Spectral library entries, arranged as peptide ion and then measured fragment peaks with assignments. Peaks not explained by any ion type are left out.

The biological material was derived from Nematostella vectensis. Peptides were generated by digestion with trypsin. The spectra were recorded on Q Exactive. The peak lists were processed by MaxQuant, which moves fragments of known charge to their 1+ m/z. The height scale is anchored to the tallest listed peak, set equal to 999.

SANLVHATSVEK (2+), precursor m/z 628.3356
{"mz": 87.056, "int": 226} "Imm-N"
{"mz": 102.055, "int": 34} "Imm-E"
{"mz": 110.071, "int": 109} "Imm-H"
{"mz": 129.102, "int": 262} "y_1-H2O"
{"mz": 130.087, "int": 157} "y_1-NH3"
{"mz": 131.081, "int": 87} "a_2"
{"mz": 147.113, "int": 210} "y_1"
{"mz": 159.076, "int": 95} "b_2"
{"mz": 185.165, "int": 178} "internal-LV-CO"
{"mz": 200.140, "int": 64} "internal-NL-CO"
{"mz": 209.103, "int": 24} "internal-HA"
{"mz": 213.160, "int": 122} "internal-LV"
{"mz": 228.134, "int": 28} "internal-NL"
{"mz": 245.124, "int": 29} "a_3"
{"mz": 258.144, "int": 103} "y_2-H2O"
{"mz": 273.119, "int": 280} "b_3"
{"mz": 276.155, "int": 82} "y_2"
{"mz": 358.208, "int": 109} "a_4"
{"mz": 369.177, "int": 24} "b_4-NH3"
{"mz": 386.203, "int": 392} "b_4"
{"mz": 435.738, "int": 24} "y_8²⁺"
{"mz": 462.254, "int": 32} "y_4"
{"mz": 468.244, "int": 30} "b_5-NH3"
{"mz": 485.270, "int": 37} "b_5"
{"mz": 492.277, "int": 24} "y_9²⁺"
{"mz": 563.301, "int": 88} "y_5"
{"mz": 622.326, "int": 87} "b_6"
{"mz": 634.343, "int": 162} "y_6"
{"mz": 693.365, "int": 28} "b_7"
{"mz": 771.398, "int": 577} "y_7"
{"mz": 863.429, "int": 26} "b_9-H2O"
{"mz": 870.463, "int": 291} "y_8"
{"mz": 962.505, "int": 34} "b_10-H2O"
{"mz": 983.540, "int": 30} "y_9"
{"mz": 1097.595, "int": 211} "y_10"
{"mz": 1109.547, "int": 24} "b_11"
{"mz": 1255.658, "int": 999} "prec"
Confidence in the match: very strong

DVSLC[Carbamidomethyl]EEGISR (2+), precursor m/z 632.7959
{"mz": 88.040, "int": 50} "a_1"
{"mz": 102.055, "int": 65} "Imm-E"
{"mz": 112.088, "int": 67} "Imm-R-NH3"
{"mz": 133.043, "int": 197} "Imm-C(cam)"
{"mz": 175.119, "int": 613} "y_1"
{"mz": 187.108, "int": 999} "a_2"
{"mz": 215.102, "int": 419} "b_2"
{"mz": 262.150, "int": 136} "y_2"
{"mz": 284.124, "int": 333} "b_3-H2O"
{"mz": 302.136, "int": 209} "b_3"
{"mz": 358.213, "int": 62} "y_3-NH3"
{"mz": 432.257, "int": 88} "y_4"
{"mz": 561.300, "int": 224} "y_5"
{"mz": 690.336, "int": 384} "y_6"
{"mz": 850.370, "int": 937} "y_7"
{"mz": 963.455, "int": 187} "y_8"
{"mz": 1050.496, "int": 622} "y_9"
Confidence in the match: very strong

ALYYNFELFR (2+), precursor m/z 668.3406
{"mz": 102.055, "int": 20} "Imm-E"
{"mz": 120.081, "int": 168} "Imm-F"
{"mz": 136.076, "int": 999} "Imm-Y"
{"mz": 157.134, "int": 439} "a_2"
{"mz": 175.119, "int": 130} "y_1"
{"mz": 185.128, "int": 208} "b_2"
{"mz": 249.159, "int": 35} "internal-LY-CO"
{"mz": 262.119, "int": 20} "internal-NF"
{"mz": 277.156, "int": 17} "internal-LY"
{"mz": 278.114, "int": 27} "internal-YN"
{"mz": 299.139, "int": 241} "internal-YY-CO"
{"mz": 305.160, "int": 20} "y_2-NH3"
{"mz": 322.187, "int": 73} "y_2"
{"mz": 327.133, "int": 43} "internal-YY"
{"mz": 348.192, "int": 105} "b_3"
{"mz": 391.160, "int": 19} "internal-NFE"
{"mz": 418.244, "int": 14} "y_3-NH3"
{"mz": 435.272, "int": 115} "y_3"
{"mz": 441.178, "int": 17} "internal-YYN"
{"mz": 564.316, "int": 122} "y_4"
{"mz": 711.383, "int": 210} "y_5"
{"mz": 808.394, "int": 57} "y_6-NH3"
{"mz": 825.424, "int": 499} "y_6"
{"mz": 971.464, "int": 15} "y_7-NH3"
{"mz": 988.488, "int": 564} "y_7"
{"mz": 1151.552, "int": 424} "y_8"
Confidence in the match: very strong